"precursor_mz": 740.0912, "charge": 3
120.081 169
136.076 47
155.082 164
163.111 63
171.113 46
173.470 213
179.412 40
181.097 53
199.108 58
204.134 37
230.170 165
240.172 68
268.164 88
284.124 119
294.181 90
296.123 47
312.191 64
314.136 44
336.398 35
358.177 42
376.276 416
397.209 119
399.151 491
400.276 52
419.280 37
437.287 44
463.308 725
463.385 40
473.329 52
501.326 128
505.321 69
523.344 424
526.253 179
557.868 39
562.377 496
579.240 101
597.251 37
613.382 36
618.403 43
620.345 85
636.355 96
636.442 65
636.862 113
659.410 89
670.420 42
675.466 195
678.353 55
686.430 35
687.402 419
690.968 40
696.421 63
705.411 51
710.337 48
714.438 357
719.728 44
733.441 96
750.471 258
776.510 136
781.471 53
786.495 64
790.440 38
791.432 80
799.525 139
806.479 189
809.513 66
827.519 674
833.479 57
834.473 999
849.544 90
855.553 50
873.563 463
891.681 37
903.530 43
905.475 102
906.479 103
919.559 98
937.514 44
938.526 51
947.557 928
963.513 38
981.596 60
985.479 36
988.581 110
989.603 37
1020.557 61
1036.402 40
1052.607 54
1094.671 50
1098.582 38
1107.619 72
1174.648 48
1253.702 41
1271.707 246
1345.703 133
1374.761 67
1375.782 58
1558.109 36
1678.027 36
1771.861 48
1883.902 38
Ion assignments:
y1	376.276
y2	463.308
y3	562.377
y4	675.466
y5	776.510
y6	873.563
y6++	437.287
y7	988.581
y9	1174.648
y10	1271.707
y10++	636.355
b2	400.276
b3	501.326
b4	687.402
b5	834.473
b6	947.557
b10	1345.703
y6-H2O	855.553
y10-H2O	1253.702
a3	473.329
a4	659.410
a5	806.479
a6	919.559
int PG	155.082
int PT-CO	171.113
int PT-H2O	181.097
int PT	199.108
int IPG	268.164
int PGE	284.124
int PTL-H2O	294.181
int DPT-H2O	296.123
int PTL	312.191
int DPT	314.136
int IPGE	397.209
int PGED	399.151
int PGEDPT	597.251
immonium F	120.081
cleaved tag	230.170
y10++ isotope	636.862
Sequences that fit:
  [+229.1629]-GLTWFIPGEDPTLVSK[+229.1629]	secure
Mods: a TMT 6/10/11-plex tag on the N-terminus and a TMT 6/10/11-plex tag on K16
Monoisotopic mass: 2217.2451 Da
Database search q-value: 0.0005
From protein: AAA+ ATPase domain-containing protein (CHLRE_17g720050v5, A8J6C7)
Protein positions: 507-522
Species: Chlamydomonas reinhardtii
Observed mass: 2217.252 Da
Order taken from the database: G1-L2, G8-E9

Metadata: Source species: Chlamydomonas reinhardtii. Sample details: material: extracellular vesicles from culture medium. Enzyme: trypsin. Which instrument and fragmentation? Orbitrap Fusion and HCD.